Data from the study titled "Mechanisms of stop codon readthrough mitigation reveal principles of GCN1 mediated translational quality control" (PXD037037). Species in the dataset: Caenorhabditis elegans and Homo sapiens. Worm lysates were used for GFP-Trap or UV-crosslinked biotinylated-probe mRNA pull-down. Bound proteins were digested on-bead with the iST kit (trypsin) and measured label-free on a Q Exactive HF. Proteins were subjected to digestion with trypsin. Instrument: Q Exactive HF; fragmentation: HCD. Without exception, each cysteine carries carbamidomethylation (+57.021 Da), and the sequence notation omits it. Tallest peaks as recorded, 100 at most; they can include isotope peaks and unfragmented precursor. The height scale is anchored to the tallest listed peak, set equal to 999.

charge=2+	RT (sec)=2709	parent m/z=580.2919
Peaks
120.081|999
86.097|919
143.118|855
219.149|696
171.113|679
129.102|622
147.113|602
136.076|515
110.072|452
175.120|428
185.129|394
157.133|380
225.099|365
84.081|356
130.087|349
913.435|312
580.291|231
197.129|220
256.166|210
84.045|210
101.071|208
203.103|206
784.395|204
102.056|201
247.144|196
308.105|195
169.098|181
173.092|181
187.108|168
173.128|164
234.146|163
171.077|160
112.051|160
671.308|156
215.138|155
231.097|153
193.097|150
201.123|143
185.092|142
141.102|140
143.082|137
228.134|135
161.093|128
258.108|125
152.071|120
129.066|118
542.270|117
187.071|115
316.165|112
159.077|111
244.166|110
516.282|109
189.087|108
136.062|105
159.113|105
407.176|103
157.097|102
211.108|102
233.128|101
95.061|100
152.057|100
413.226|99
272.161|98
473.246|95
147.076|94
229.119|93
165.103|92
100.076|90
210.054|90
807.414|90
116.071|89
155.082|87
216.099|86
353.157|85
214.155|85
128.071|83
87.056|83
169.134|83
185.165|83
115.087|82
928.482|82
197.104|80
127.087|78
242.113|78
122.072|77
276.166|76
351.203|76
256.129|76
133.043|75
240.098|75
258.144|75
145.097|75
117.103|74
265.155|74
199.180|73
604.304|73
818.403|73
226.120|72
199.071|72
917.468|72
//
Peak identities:
175.12  y1 +R
276.17  y2 +T
413.23  y3 +H
542.27  y4 +E
671.31  y5 +E
784.40  y6 +L
913.44  y7 +E
247.14  b2 +FV
219.15  a2
580.29  p^2
84.05  E-H2O immonium
86.10  L/I immonium
102.06  E immonium
110.07  H immonium
120.08  F immonium
Likeliest peptide: FVELEEHTR
Conf.: 0.99
PTMs: none
Calculated mass: 1158.5669 Da
Intensity explained: 28%
Bond coverage: 7 of 8
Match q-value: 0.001
From protein: Tyrosine-protein kinase receptor ver-3 (ver-3, Q21038)
Residues: 39-47